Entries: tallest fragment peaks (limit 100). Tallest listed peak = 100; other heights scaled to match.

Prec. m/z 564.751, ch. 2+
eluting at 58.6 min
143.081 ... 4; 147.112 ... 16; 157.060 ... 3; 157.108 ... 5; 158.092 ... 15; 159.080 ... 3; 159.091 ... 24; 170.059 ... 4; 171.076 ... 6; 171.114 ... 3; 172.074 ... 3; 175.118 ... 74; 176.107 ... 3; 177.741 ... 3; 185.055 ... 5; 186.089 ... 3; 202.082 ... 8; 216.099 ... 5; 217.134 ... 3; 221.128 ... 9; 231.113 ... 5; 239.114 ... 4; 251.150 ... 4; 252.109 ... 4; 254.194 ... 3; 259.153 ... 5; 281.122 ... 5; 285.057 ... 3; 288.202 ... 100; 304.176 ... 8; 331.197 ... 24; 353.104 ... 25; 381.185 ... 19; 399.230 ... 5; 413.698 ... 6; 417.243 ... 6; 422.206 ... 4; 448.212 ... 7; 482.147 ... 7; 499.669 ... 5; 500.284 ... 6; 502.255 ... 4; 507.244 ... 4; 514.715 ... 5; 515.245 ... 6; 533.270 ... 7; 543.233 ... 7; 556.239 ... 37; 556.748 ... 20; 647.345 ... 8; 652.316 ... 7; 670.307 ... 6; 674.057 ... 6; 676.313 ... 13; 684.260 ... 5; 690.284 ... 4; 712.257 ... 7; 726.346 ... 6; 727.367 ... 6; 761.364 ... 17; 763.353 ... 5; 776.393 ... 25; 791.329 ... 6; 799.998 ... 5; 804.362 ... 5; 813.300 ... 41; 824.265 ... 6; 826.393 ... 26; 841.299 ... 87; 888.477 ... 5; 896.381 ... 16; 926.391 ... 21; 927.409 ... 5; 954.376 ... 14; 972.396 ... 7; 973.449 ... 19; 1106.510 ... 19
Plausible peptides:
#1 NTDEMVELR with a sodium ion in place of a proton (+21.982 Da) (unlocalised) - high, 90%
Precursor neutral mass: 1127.487 Da
Labelled peaks: 288.202 [y2] | 841.299 [b7] | 175.118 [y1] | 813.300 [a7] | 556.239 [p-NH3++] | 353.104 [b3] | 776.393 [y6] | 926.391 [a8] | 896.381 [y7-NH3] | 158.092 [y1-NH3] | 954.376 [b8] | 647.345 [y5] | 482.147 [b4] | 712.257 [b6] | 824.265 [b7-NH3] | 417.243 [y3] | 216.099 [b2] | 399.230 [y3-H2O] | 684.260 [a6] | 157.108 [y1-H2O]

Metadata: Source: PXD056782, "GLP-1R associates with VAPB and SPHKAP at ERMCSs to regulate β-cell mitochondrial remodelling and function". The biological source of the sample is Rattus norvegicus. The protease here was trypsin. Fragmentation was carried out by HCD, with Q Exactive as the instrument.